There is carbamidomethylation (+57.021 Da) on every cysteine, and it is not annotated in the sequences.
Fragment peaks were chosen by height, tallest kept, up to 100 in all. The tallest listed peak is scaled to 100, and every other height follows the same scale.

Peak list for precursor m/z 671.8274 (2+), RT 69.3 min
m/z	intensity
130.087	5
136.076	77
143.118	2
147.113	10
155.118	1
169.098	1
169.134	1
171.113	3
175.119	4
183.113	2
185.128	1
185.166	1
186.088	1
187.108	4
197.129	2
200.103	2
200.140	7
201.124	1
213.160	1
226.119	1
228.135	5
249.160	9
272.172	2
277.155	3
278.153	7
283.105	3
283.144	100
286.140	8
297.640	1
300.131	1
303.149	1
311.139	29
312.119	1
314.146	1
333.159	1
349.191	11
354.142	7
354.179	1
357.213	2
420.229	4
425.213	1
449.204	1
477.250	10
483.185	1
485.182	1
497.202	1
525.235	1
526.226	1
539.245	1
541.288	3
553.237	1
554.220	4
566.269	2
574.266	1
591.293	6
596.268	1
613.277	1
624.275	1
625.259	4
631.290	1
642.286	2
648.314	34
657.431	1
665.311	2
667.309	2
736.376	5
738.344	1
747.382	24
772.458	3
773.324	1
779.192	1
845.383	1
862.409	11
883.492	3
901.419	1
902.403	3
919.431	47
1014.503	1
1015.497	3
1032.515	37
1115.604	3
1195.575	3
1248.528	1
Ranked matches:
1. FYLGDVGNGAAMK 0.99
Chemical formula: C60H91N15O18S
Calculated mass: 1341.6387 Da
Error: +1.1 ppm
Share of listed intensity explained: 82%
Cleavages seen: 12 of 12
From protein: Oxidoreductase GLYR1 (KK1_013795, A0A151SUE8)
Location: 148-160
Observed mass: 1341.640 Da
Fragment annotation:
130.087	y1-NH3
136.076	immonium Y
143.118	internal LG-CO
147.113	y1
171.113	internal LG
200.103	internal GAA
249.160	internal YL-CO
277.155	internal YL
278.153	y2
283.144	a2
286.140	internal LGD
300.131	internal GNGA
311.139	b2
314.146	internal NGAA
349.191	y3
420.229	y4
449.204	internal YLGD
477.250	y5
574.266	y6-NH3
591.293	y6
596.268	b5
631.290	y7-NH3
648.314	y7
747.382	y8
845.383	y9-NH3
862.409	y9
901.419	y10-H2O
902.403	y10-NH3
919.431	y10
1014.503	y11-H2O
1015.497	y11-NH3
1032.515	y11
1195.575	y12

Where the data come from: Sample organism: Cajanus cajan. The sample: material: leaf. Proteins were cut into peptides with trypsin. The data come from Q Exactive HF.